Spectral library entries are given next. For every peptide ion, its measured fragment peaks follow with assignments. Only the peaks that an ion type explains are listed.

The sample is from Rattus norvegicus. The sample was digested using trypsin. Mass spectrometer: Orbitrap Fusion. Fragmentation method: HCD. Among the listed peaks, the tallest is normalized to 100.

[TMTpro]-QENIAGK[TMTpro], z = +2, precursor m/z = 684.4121
(305.214 100) = whole tag
(433.273 96) = b1
(451.319 95) = y1
(676.358 95) = b3
(579.379 78) = y3
(508.341 66) = y2
(789.443 53) = b4
(860.477 49) = b5
(562.315 43) = b2
(405.278 37) = a1
(935.553 33) = y6
(806.505 25) = y5
(692.462 19) = y4
(648.364 15) = a3
Confidence: near certain, 99%

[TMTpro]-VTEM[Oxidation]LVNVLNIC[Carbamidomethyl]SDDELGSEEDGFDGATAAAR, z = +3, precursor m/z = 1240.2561
(617.336 100) = y7
(936.453 53) = y10
(404.282 39) = b1
(929.562 37) = b6-CH4SO
(634.373 27) = b3
(1043.605 25) = b7-CH4SO
(1453.618 22) = y15
(175.119 22) = y1
(505.330 19) = b2
(489.277 17) = y5
(732.363 17) = y8
(1051.480 15) = y11
(1142.673 14) = b8-CH4SO
(388.230 13) = y4
(317.193 13) = y3
(376.287 12) = a1
(830.494 11) = b5-CH4SO
(246.156 11) = y2
(214.118 10) = AAA internal
(478.123 9) = C[Carbamidomethyl]SDD internal
(1180.522 9) = y12
(327.202 7) = LVN internal
(1255.757 7) = b9-CH4SO
(1396.597 7) = y14
(158.092 7) = y1-NH3
(1369.799 6) = b10-CH4SO
(305.214 6) = whole tag
(363.096 6) = C[Carbamidomethyl]SD internal
(1309.565 6) = y13
(1566.699 6) = y16
(606.378 6) = a3
(229.129 5) = y2-NH3
(487.320 5) = b2-H2O
Confidence: near certain, 99%

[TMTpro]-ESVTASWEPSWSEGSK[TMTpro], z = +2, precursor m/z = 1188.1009
(521.289 100) = b2
(434.257 96) = b1
(1181.611 95) = y8
(595.373 76) = y3
(451.320 73) = y1
(721.405 70) = b4
(811.448 66) = y5
(620.357 60) = b3
(792.442 59) = b5
(879.474 49) = b6
(861.463 42) = b6-H2O
(1194.594 41) = b8
(305.214 35) = whole tag
(592.362 34) = a3
(538.352 29) = y2
(703.395 28) = b4-H2O
(724.415 27) = y4
(774.432 27) = b5-H2O
(1047.541 24) = b7-H2O
(406.262 23) = a1
(997.527 21) = y6
(503.279 20) = b2-H2O
(159.092 18) = imm W
(602.347 17) = b3-H2O
(493.294 16) = a2
(1065.552 13) = b7
(1163.598 12) = y8-H2O
(1037.555 12) = a7
(764.446 11) = a5
(1084.557 10) = y7
(851.478 9) = a6
(706.405 9) = y4-H2O
(185.092 8) = PS internal
(1310.650 8) = y9
(1176.586 7) = b8-H2O
(1292.642 6) = y9-H2O
(274.119 6) = SW internal
(1166.602 5) = a8
(693.410 5) = a4
(314.134 5) = EPS internal
(1755.841 4) = y13
Confidence: near certain, 99%

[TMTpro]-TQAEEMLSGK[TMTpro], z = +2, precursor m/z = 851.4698
(863.443 100) = b5
(595.373 80) = y3
(406.262 79) = b1
(994.483 67) = b6
(734.400 62) = b4
(508.341 61) = y2
(534.320 56) = b2
(305.214 55) = whole tag
(451.320 53) = y1
(605.359 33) = b3
(1107.566 28) = b7
(708.460 28) = y4
(516.310 19) = b2-H2O
(839.495 19) = y5
(378.266 19) = a1
(1079.568 18) = y7-H2O
(966.484 13) = a6
(1168.618 13) = y8
(835.446 12) = a5
(577.362 12) = a3
(706.402 12) = a4
(968.539 11) = y6
(1194.597 10) = b8
(506.325 9) = a2
(1233.605 7) = b9-H2O
(1176.587 7) = b8-H2O
(716.390 7) = b4-H2O
Confidence: near certain, 99%